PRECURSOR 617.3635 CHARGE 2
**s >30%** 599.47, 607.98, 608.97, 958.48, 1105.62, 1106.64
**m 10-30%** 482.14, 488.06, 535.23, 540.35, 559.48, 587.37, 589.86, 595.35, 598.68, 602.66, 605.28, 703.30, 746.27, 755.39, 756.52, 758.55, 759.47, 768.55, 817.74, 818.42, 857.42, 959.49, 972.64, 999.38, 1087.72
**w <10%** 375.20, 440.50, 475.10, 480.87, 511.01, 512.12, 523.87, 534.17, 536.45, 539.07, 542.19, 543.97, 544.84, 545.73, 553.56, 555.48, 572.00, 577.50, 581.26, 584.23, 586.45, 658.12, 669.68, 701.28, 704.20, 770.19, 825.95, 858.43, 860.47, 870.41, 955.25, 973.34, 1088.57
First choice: KFTVGNVLLDK
Estimated confidence: 0.99
Formula: C57H96N14O16
Calculated mass: 1232.7129 Da
Error: -0.3 ppm
Explained intensity: 38%
Backbone bonds with an ion: 9 of 10
Observed mass: 1232.712 Da
Residues whose order the peaks leave open: D10-K11
Peaks accounted for: 375.20 is y_3; 488.06 is y_4; 587.37 is y_5; 607.98 is parent-H2O^2; 701.28 is y_6; 746.27 is b_7; 758.55 is y_7; 857.42 is y_8; 858.43 is y_8 M+1; 958.48 is y_9; 959.49 is y_9 M+1; 972.64 is b_9; 1105.62 is y_10; 1106.64 is y_10 M+1

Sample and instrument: Sample: Ceratopteris richardii. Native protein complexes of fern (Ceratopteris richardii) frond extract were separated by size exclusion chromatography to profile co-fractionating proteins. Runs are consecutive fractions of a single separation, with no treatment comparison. Experimental condition: run type: fraction series; material: frond extract; extract: native extract, size exclusion chromatography. Cleaved with trypsin. Instrument of acquisition: Orbitrap Fusion. MS2 resolution: low (0.5 m/z tolerance).